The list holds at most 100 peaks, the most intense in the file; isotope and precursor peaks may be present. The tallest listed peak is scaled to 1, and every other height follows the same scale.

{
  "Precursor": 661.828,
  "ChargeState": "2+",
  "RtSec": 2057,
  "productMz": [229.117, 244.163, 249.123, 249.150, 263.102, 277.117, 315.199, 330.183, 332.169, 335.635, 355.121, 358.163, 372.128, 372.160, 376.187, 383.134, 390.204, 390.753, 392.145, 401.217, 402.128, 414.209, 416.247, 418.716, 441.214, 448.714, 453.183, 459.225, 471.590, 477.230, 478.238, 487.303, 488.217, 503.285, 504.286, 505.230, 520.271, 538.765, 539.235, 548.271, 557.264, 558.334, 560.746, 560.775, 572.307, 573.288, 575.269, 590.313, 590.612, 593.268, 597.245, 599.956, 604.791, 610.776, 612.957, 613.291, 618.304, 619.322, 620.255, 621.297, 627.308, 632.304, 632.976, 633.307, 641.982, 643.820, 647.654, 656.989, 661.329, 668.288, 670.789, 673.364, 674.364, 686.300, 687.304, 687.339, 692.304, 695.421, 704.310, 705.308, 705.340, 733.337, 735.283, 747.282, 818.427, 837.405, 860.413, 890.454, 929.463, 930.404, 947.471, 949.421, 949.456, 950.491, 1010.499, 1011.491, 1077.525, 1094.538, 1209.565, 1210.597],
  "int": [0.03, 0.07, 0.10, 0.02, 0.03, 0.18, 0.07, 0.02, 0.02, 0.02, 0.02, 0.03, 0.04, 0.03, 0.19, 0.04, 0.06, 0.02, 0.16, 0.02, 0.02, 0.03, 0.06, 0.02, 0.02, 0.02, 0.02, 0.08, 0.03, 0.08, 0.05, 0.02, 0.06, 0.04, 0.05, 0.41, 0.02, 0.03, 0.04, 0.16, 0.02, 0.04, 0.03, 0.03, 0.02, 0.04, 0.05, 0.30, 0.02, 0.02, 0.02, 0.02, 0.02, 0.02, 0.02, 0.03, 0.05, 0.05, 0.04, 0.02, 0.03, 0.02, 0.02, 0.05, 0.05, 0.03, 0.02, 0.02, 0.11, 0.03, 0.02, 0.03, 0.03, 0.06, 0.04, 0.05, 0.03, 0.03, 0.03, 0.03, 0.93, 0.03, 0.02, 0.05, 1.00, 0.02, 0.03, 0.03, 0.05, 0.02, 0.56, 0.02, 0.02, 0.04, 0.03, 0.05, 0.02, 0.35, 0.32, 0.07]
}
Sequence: IDFEIDSSTAPK, 0.99
Mods: none; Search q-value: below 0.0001; Protein's organism: Caulobacter vibrioides; Order taken from the database: P11-K12
Annotation:
229.117  b_2
244.163  y_2
249.123  int FE-CO
263.102  int DF
277.117  int FE
315.199  y_3
358.163  int EID
376.187  b_3
390.204  int FEI
392.145  int DFE
416.247  y_4
477.230  a_4
478.238  a_4 isotope
503.285  y_5
505.230  b_4
538.765  y_10-H2O++
572.307  y_6-H2O
573.288  y_6-NH3
590.313  y_6
618.304  b_5
687.339  y_7-H2O
705.340  y_7
733.337  b_6
818.427  y_8
929.463  y_9-H2O
947.471  y_9
1077.525  y_10-NH3
1094.538  y_10
1209.565  y_11

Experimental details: The sample is from Caulobacter vibrioides NA1000. Enzymatic digestion was performed using trypsin. Tandem mass spectra were obtained on timsTOF Pro.